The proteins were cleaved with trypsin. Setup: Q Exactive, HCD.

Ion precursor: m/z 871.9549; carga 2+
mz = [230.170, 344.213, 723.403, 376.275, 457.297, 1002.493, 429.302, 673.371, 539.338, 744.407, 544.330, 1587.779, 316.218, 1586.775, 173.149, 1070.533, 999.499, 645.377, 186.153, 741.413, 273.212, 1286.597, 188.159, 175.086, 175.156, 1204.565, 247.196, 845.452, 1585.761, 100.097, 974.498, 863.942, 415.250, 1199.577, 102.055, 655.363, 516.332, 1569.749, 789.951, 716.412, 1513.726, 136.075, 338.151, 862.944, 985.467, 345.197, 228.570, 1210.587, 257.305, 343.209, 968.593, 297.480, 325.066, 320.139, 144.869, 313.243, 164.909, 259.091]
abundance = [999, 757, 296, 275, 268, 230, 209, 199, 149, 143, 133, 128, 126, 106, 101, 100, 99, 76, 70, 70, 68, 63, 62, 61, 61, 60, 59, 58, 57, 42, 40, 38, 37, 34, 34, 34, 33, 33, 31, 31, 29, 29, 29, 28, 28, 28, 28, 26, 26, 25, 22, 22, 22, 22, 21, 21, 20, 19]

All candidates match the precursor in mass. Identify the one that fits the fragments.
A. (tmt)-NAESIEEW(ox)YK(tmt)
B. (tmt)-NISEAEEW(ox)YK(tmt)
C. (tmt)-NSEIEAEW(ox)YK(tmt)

B, sequence (tmt)-NISEAEEW(ox)YK(tmt). b and y ions matched to peaks: 9 for A, 14 for B and 8 for C.

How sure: 0.90
Explained peaks: intact tag (230.170) | b1 (344.213) | y3-H2O (723.403) | y1 (376.275) | b2 (457.297) | b7 (1002.493) | a2 (429.302) | b4 (673.371) | y2 (539.338) | b5 (744.407) | b3 (544.330) | a1 (316.218) | y6 (1070.533) | y5 (999.499) | a4 (645.377) | y3 (741.413) | y8 (1286.597) | b8 (1204.565) | a7 (974.498) | y7 (1199.577) | Imm-E (102.055) | b4-H2O (655.363) | a3 (516.332) | a5 (716.412) | Imm-Y (136.075) | precursor-H2O 2+ (862.944) | b7-NH3 (985.467) | internal EE (259.091)